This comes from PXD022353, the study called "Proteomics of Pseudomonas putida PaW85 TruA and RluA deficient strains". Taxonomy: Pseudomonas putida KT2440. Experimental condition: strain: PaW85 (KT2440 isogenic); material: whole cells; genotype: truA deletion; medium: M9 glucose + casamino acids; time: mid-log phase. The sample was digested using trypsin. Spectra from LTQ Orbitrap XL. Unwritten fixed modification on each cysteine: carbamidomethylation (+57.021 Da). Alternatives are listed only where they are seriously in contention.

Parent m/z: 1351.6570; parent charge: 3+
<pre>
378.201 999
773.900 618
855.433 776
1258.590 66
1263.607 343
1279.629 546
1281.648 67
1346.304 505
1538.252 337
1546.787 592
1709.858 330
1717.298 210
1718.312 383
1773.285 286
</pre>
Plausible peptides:
* TYLLQDEDGQITDAHSISAGLDYPGIGPEHAYLHEVK (confidence 0.55)
* something else (confidence 0.45)
Ion assignments:
<pre>
378.201 999 (b_3)
773.900 618 (y_14++)
855.433 776 (y_15++)
1258.590 66 (b_11-H2O)
1263.607 343 (y_35+++)
1279.629 546 (y_11)
1281.648 67 (n/a)
1346.304 505 (n/a)
1538.252 337 (y_29++)
1546.787 592 (y_14)
1709.858 330 (y_15)
1717.298 210 (n/a)
1718.312 383 (n/a)
1773.285 286 (n/a)
</pre>